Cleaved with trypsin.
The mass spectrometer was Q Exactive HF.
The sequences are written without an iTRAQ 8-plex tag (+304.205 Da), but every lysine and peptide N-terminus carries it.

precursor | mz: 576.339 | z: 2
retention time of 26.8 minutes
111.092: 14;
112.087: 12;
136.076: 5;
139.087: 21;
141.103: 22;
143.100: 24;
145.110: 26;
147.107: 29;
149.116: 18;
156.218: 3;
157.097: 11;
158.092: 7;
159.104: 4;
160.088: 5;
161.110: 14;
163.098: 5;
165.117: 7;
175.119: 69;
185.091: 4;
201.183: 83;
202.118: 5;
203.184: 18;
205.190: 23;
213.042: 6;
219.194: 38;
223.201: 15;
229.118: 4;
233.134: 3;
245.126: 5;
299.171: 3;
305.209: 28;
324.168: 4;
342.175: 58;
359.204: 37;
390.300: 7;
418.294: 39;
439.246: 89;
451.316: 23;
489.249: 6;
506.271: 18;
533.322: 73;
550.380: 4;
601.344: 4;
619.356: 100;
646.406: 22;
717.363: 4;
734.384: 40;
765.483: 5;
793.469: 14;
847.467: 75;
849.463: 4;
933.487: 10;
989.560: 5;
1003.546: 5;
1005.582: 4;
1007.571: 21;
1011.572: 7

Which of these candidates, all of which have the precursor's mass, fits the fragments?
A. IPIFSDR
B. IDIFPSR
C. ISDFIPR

B, sequence IDIFPSR. Matched ions (b and y): 3 for A, 9 for B and 3 for C.

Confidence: near certain, 99%
Annotation:
- 112.087: Imm-R-NH3
- 157.097: internal PS-CO
- 158.092: y1-NH3
- 175.119: y1
- 185.091: internal PS
- 229.118: internal DI
- 245.126: y2-NH3
- 342.175: y3-NH3
- 359.204: y3
- 390.300: a1
- 418.294: b1
- 489.249: y4-NH3
- 506.271: y4
- 533.322: b2
- 601.344: y5-H2O
- 619.356: y5
- 646.406: b3
- 717.363: y6-NH3
- 734.384: y6
- 765.483: a4
- 793.469: b4